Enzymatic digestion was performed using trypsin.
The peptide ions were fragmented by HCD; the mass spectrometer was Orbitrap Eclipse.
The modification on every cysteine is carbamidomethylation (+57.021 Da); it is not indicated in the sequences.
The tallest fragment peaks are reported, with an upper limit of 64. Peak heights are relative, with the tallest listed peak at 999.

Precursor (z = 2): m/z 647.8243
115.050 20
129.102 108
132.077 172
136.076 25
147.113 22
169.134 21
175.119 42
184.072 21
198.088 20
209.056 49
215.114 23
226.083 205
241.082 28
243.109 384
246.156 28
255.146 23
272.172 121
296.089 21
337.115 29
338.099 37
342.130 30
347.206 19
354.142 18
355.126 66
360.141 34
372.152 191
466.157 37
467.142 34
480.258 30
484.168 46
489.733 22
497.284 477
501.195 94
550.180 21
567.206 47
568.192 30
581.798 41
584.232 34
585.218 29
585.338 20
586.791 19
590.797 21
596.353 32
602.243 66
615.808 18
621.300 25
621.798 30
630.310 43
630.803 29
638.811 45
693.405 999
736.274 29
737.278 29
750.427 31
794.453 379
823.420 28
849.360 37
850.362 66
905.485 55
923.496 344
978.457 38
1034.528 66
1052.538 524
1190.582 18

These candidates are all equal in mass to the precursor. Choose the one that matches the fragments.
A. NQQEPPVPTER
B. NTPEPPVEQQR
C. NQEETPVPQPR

Candidate C, NQEETPVPQPR. b and y ion matches: 4 for A, 2 for B and 14 for C.

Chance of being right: 99%
Peak labels: 693.405 -> y6; 1052.538 -> y9; 497.284 -> y4; 243.109 -> b2; 794.453 -> y7; 923.496 -> y8; 226.083 -> b2-NH3; 372.152 -> b3; 272.172 -> y2; 501.195 -> b4; 355.126 -> b3-NH3; 1034.528 -> y9-H2O; 602.243 -> b5; 905.485 -> y8-H2O; 484.168 -> b4-NH3; 175.119 -> y1; 581.798 -> y10-H2O^2+; 584.232 -> b5-H2O; 360.141 -> internal-EET; 596.353 -> y5; 480.258 -> y4-NH3; 342.130 -> internal-EET-H2O; 585.218 -> b5-NH3; 255.146 -> y2-NH3; 215.114 -> a2; 590.797 -> y10^2+; 347.206 -> y6^2+; 354.142 -> b3-H2O